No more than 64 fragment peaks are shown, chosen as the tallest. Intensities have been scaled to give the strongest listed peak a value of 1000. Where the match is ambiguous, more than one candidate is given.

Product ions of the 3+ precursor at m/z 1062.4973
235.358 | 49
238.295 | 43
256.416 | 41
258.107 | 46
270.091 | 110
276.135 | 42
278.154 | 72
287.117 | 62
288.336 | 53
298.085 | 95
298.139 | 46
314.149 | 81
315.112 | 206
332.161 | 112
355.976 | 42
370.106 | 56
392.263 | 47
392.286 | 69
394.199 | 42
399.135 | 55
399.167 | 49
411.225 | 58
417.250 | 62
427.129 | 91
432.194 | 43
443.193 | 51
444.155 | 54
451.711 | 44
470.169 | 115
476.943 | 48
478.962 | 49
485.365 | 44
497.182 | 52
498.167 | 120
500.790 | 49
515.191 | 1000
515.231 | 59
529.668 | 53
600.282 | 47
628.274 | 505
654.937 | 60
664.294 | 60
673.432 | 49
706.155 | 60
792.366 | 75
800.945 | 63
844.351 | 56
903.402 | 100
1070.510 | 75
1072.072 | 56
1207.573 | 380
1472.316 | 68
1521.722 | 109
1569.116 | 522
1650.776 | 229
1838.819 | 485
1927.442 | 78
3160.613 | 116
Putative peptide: (cam)-C(cam)PEALFQPSFLGMESAGVHETTFNSIMK
Reliability: 35%
Observed mass: 3184.470 Da
Fragment matches:
internal FQ 276.14
y2 278.15
a2 287.12
internal PEA 298.14
internal PSF-H2O 314.15
b2 315.11
internal PSF 332.16
internal PEAL 411.23
b3 444.16
b4-H2O 497.18
b4 515.19
a5 600.28
b5 628.27
b7 903.40
y9 1070.51
y10 1207.57
y14 1521.72
y15 1650.78
y17 1838.82

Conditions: This one is from Schistosoma mansoni. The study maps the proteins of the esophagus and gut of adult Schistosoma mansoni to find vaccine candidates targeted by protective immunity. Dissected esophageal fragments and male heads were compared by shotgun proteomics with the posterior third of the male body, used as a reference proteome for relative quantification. Sample details: material: esophageal fragment; time: adult, 45 days after mouse infection. The proteins underwent trypsin digestion.